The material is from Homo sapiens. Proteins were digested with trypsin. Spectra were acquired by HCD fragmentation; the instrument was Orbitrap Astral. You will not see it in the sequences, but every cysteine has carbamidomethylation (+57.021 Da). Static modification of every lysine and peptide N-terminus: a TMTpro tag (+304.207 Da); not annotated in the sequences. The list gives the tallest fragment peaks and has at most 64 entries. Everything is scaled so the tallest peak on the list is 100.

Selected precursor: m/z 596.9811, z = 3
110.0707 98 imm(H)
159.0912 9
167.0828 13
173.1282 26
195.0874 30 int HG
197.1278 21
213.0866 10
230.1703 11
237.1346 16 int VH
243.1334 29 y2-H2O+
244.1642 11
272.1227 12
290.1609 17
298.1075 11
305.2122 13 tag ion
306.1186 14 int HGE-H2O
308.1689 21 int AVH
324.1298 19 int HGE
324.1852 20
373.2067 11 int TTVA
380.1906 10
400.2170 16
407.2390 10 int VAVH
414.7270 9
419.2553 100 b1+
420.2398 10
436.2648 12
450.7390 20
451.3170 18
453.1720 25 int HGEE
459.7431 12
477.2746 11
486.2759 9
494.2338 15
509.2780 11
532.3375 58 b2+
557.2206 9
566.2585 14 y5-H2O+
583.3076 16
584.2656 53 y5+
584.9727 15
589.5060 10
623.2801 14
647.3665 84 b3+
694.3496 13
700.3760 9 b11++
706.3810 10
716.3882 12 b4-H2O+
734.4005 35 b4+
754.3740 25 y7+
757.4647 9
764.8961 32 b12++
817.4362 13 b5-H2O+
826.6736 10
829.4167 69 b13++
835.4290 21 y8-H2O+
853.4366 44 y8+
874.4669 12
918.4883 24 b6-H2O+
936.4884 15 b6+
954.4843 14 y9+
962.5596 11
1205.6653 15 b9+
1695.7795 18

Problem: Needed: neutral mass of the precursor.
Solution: 1787.921 Da. Working: subtract the proton mass 1.00728 from the m/z, then multiply by 3.

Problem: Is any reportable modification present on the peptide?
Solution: No, none to report.

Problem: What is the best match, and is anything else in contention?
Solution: NLDSTTVAVHGEEI
Estimated probability: 99%
Other contenders: -